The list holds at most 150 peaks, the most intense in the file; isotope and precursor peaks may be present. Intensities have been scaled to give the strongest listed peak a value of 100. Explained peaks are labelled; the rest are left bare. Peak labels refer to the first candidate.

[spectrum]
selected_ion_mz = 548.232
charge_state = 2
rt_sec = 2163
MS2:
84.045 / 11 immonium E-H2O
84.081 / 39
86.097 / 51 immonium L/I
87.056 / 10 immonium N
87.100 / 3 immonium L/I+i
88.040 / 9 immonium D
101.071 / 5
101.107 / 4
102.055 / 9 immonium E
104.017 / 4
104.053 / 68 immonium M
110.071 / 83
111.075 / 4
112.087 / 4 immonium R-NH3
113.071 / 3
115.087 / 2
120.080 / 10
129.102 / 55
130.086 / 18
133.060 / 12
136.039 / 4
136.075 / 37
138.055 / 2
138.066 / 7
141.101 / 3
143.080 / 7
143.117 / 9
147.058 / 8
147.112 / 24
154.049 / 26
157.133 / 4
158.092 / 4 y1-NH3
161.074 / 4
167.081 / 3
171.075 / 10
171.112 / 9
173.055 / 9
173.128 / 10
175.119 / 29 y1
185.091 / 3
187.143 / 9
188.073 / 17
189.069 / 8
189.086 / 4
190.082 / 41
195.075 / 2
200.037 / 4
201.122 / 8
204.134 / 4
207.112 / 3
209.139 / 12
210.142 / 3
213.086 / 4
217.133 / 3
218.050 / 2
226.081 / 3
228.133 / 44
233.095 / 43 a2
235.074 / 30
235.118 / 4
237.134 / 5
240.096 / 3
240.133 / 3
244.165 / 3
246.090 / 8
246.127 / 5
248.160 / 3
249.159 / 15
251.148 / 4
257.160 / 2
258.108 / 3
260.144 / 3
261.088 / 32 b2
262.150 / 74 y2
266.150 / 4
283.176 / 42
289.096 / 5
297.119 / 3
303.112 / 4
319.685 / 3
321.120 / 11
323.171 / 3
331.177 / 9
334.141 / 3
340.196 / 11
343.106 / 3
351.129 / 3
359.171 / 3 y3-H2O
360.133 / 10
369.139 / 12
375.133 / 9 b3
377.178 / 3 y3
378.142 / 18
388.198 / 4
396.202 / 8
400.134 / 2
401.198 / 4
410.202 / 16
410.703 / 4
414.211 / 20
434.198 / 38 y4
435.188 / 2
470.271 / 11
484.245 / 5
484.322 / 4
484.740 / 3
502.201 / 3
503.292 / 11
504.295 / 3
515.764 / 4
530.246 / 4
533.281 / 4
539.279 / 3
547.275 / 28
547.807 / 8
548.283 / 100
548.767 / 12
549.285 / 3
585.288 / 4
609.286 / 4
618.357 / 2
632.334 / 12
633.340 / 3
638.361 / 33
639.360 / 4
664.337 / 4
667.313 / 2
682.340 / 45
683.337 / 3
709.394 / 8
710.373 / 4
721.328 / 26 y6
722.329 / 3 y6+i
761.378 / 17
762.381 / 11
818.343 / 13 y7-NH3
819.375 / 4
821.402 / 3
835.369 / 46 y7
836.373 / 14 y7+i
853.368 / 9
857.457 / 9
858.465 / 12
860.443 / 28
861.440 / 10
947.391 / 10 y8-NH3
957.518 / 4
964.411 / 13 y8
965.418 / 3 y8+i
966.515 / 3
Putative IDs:
- MENC[+71.0371]LGDSR, probability 75%
- other, probability 25%
Neutral mass: 1094.449 Da

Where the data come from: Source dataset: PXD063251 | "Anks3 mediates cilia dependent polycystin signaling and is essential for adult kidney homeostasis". Species of origin: Mus musculus. Recorded for this sample: strain: Pkd1 flox/flox; Pax8rtTA; TetOCre; material: primary kidney cell culture; extract: anti-Anks3 immunoprecipitate, 75 kDa gel band. Cleaved with trypsin. The measurements were made on Q Exactive Plus.